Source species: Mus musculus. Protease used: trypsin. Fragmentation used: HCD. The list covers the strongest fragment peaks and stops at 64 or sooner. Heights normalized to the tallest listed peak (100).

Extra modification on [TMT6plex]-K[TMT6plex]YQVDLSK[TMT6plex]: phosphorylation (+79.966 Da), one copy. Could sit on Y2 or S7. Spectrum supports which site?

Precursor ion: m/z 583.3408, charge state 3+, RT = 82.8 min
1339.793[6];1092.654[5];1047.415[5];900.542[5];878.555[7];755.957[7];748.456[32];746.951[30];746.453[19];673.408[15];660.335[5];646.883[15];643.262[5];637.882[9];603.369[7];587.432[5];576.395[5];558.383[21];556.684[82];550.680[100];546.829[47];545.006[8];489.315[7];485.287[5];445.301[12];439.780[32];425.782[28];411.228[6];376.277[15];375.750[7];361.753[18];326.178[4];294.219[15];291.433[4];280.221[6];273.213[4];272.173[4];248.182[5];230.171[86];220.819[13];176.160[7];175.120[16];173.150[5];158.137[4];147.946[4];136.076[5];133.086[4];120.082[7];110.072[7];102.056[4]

What is seen for b_2^2 at 375.750, b_3^2 at 439.780 and b_5^2 at 546.829 fits S7 and does not fit Y2. So it is S7: [TMT6plex]-K[TMT6plex]YQVDLS[Phospho]K[TMT6plex].

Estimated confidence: very strong
Labelled peaks: 376.28 = y_1, 587.43 = b_1, 294.22 = b_1^2, 375.75 = b_2^2, 878.56 = b_3, 439.78 = b_3^2, 489.32 = b_4^2, 1092.65 = b_5, 546.83 = b_5^2, 603.37 = b_6^2, 445.30 = y_2-98, 558.38 = y_3-98, 673.41 = y_4-98, 900.54 = y_6-98, 637.88 = b_7-98^2, 550.68 = p-98^3, 136.08 = imm. Y, 230.17 = cleaved tag